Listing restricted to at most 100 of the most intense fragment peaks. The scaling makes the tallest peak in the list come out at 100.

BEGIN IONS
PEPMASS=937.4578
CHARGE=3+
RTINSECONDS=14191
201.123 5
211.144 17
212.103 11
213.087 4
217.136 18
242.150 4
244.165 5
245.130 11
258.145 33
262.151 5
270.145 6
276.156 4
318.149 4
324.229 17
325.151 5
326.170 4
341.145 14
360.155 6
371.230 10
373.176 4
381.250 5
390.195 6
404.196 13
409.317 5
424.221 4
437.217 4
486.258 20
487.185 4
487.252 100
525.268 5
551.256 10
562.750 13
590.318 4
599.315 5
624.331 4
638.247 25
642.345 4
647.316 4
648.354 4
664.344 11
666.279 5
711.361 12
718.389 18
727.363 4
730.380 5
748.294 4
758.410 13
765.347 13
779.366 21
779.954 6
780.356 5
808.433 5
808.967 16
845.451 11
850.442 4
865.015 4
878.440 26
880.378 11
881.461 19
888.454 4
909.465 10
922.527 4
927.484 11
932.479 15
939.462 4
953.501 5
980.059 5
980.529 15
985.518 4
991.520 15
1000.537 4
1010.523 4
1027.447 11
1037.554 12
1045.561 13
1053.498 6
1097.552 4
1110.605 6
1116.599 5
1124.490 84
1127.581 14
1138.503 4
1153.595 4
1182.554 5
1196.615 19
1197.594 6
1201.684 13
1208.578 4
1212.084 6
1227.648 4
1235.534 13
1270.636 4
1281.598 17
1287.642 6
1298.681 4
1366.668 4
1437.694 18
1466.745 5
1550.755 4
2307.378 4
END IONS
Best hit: SGIIDPGSTVTVSVMLQPFDYDPNEK via the M+1 peak, probability 0.85; or SGIIDPGSTVTVSVMLQ(deam)PFDYDPNEK, probability 0.05
The extra dalton could be deamidation or an isotope peak.
Mods: none
Theoretical neutral mass: 2808.3528 Da
Source protein: Vesicle-associated membrane protein-associated protein A (VAPA, Q9P0L0)
Position in protein: 65-90
Protein's organism: Homo sapiens
Neutral mass: 2809.352 Da (M+1 peak)
Assigned peaks, assuming the first: 258.145 is b_3; 276.156 is y_2; 318.149 is internal SVM; 326.170 is internal IDP; 341.145 is internal PNE; 360.155 is internal PFD; 371.230 is b_4; 373.176 is y_3-NH3; 390.195 is y_3; 486.258 is b_5; 487.252 is y_4; 562.750 is y_9^2; 638.247 is internal PFDYD; 727.363 is b_8; 765.347 is y_6; 880.378 is y_7; 909.465 is b_10-H2O; 927.484 is b_10; 1010.523 is b_11-H2O; 1027.447 is y_8; 1124.490 is y_9; 1127.581 is b_12; 1196.615 is b_13-H2O; 1235.534 is y_10-NH3

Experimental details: In terms of species, the sample is from Homo sapiens. Recorded for this sample: material: colon mucosa biopsy; clinical group: rheumatoid arthritis, gastrointestinal healthy; method: label-free LC-MS/MS, Q Exactive Plus, positive DDA. How were the ions fragmented? By HCD.